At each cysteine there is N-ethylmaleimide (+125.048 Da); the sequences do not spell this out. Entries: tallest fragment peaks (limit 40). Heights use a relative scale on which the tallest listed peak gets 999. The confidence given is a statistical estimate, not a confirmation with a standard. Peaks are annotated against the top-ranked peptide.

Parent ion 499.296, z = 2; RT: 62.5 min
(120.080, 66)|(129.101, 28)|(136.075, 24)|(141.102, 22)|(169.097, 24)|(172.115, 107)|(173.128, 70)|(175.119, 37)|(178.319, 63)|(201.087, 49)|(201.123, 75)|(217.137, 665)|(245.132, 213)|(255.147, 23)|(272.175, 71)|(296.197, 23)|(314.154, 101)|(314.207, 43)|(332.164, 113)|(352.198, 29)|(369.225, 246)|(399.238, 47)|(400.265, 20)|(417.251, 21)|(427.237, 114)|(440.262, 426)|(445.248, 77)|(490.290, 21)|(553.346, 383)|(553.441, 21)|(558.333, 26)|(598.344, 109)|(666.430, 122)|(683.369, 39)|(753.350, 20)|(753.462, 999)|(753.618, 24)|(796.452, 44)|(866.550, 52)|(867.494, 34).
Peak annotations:
175.119,y1 +R
272.175,y2 +P
369.225,y3 +P
440.262,y4 +A
553.346,y5 +I
666.430,y6 +L
753.462,y7 +S
866.550,y8 +I
245.132,b2 +MI
332.164,b3 +S
445.248,b4 +L
558.333,b5 +I
255.147,y2-NH3
352.198,y3-NH3
314.154,b3-H2O
427.237,b4-H2O
217.137,a2
417.251,a4
490.290,precursor-H2O(2+)
141.102,int(AP-CO)
169.097,int(AP)
173.128,int(IS-CO)
201.123,int(IS)
296.197,int(ISL-H2O)
314.207,int(ISL)
Sequence: MISLIAPPR, probability 99%
Modifications: none
Explained intensity: 85%
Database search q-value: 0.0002
Order not shown by the fragments: none

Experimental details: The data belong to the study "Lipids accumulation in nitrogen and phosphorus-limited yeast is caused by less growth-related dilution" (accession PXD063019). Species in the dataset: Yarrowia lipolytica and Rhodotorula toruloides. Experimental condition: strain: IFO0880; material: cells; method: label-free data-dependent acquisition, Orbitrap Fusion Lumos. Digest: trypsin. The technique used to fragment the peptides was HCD.